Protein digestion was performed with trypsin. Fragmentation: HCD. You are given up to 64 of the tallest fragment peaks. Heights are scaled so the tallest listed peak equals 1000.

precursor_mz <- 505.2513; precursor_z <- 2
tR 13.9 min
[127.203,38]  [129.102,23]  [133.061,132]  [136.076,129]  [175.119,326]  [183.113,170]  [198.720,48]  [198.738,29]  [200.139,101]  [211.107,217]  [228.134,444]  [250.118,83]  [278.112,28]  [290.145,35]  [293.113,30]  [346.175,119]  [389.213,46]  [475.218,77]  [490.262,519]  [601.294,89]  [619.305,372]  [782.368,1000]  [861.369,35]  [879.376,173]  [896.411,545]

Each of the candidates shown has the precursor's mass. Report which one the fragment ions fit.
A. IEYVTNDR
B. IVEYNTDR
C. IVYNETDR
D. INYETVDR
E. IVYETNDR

D

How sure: 0.99
Assignments: 136.076 is immonium Y, 175.119 is y1, 200.139 is a2, 211.107 is b2-NH3, 228.134 is b2, 250.118 is internal-NY-CO, 278.112 is internal-NY, 290.145 is y2, 293.113 is internal-YE, 389.213 is y3, 490.262 is y4, 601.294 is y5-H2O, 619.305 is y5, 782.368 is y6, 879.376 is y7-NH3, 896.411 is y7